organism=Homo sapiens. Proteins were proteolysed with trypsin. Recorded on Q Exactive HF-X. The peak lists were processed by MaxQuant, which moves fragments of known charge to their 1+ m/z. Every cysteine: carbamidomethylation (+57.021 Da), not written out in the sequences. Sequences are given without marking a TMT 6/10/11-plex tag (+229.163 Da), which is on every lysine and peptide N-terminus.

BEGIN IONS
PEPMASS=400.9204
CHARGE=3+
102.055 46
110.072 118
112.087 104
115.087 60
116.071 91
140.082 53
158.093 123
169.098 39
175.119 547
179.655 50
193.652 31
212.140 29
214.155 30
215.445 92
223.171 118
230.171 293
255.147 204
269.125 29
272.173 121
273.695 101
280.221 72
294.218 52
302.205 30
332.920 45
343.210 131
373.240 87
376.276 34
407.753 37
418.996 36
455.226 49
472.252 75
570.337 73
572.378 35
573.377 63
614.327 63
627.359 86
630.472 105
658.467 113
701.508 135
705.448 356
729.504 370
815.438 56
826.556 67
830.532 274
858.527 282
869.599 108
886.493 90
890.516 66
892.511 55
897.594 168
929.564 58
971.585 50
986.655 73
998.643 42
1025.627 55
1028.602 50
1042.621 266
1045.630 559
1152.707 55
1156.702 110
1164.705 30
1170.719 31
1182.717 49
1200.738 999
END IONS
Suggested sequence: KAAPAER, probability 0.98
Modified residues: only the fixed ones
Theoretical neutral mass: 1199.7392 Da
Measured neutral mass: 1199.739 Da
Peak assignments:
- 175.12: y1
- 472.25: y4
- 614.33: y6
- 294.22: b1++
- 658.47: b2
- 729.50: b3
- 826.56: b4
- 897.59: b5
- 158.09: y1-NH3
- 455.23: y4-NH3
- 630.47: a2
- 701.51: a3
- 869.60: a5
- 102.06: immonium E
- 112.09: immonium R-NH3
- 230.17: tag ion